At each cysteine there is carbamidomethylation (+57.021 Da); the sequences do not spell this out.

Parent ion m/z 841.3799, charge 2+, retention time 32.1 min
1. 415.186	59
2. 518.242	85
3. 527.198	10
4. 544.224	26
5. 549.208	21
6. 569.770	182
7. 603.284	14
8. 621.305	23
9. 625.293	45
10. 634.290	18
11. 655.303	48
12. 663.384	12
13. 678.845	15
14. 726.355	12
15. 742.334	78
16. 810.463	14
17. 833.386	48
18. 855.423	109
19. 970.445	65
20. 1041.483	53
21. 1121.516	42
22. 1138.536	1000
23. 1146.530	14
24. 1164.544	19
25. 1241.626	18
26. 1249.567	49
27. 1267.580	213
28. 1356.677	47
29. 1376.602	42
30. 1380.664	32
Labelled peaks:
518.242  y4+
655.303  y5+
742.334  y6+
855.423  y7+
970.445  y8+
1041.483  y9+
1138.536  y10+
569.770  y10++
1267.580  y11+
634.290  y11++
1380.664  y12+
726.355  y13++
415.186  b4+
544.224  b5+
1376.602  b13+
1121.516  y10-NH3+
1249.567  y11-H2O+
625.293  y11-H2O++
621.305  PADLSH internal
Sequences that fit: {"DDALEPADLSHPDMR": 0.99}
Modifications: none; Elemental formula: C69H108N20O27S; Matched intensity: 90%; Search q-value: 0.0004; Measured neutral mass: 1680.745 Da

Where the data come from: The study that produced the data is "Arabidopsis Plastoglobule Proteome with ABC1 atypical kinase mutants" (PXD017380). Sample origin: Arabidopsis thaliana. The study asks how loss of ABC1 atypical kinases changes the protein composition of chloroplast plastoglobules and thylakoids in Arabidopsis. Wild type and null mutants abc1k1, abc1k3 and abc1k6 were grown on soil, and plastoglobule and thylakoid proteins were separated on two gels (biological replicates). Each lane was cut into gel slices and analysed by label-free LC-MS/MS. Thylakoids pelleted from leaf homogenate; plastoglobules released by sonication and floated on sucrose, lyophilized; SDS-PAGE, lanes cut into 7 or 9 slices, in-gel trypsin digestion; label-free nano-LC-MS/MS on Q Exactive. Experimental condition: strain: Col-0; time: 2.5 weeks growth; medium: soil, 16 hour photoperiod. Protein cleavage by trypsin. For these measurements the instrument was Q Exactive.